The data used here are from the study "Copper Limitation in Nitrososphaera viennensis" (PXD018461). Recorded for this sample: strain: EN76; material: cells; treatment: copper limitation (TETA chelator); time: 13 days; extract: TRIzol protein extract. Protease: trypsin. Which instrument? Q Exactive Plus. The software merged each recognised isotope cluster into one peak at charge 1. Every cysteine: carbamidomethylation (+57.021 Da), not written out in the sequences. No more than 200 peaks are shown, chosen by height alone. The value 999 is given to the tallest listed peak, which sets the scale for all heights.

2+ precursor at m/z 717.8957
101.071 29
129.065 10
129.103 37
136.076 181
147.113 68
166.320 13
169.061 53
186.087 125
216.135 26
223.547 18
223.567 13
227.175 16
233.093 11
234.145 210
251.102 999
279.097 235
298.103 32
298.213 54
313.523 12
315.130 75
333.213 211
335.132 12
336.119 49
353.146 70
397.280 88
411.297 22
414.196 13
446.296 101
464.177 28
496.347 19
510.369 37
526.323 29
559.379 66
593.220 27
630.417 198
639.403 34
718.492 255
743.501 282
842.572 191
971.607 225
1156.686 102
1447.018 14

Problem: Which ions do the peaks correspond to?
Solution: y1 +K 147.113 | y2 +S 234.145 | y3 +V 333.213 | y4 +I 446.296 | y5 +L 559.379 | y6 +A 630.417 | y7 +L 743.501 | y8 +V 842.572 | y9 +E 971.607 | y11 +GQ 1156.686 | b2 +DY 279.097 | b3 +G 336.119 | b4 +Q 464.177 | b5 +E 593.220 | y1-H2O 129.103 | y2-H2O 216.135 | a2 251.102 | int(GQ) 186.087 | int(LI) 227.175 | int(LAL) 298.213 | int(GQE) 315.130 | int(VLAL) 397.280 | int(LALI) 411.297 | int(GQEV) 414.196 | Q immonium 101.071 | Y immonium 136.076

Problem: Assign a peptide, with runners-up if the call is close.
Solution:
  DYGQEVLALIVSK: 0.99

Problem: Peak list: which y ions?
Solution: y1, y2, y3, y4, y5, y6, y7, y8, y9 and y11.

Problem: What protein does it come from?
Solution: Uncharacterized protein (NVIE_012190, A0A060HQL6), residues 105 to 117.

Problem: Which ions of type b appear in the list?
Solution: b2, b3, b4 and b5.

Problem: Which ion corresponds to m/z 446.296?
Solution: m/z 446.296: y4, the last 4 residues (IVSK), charge 1+.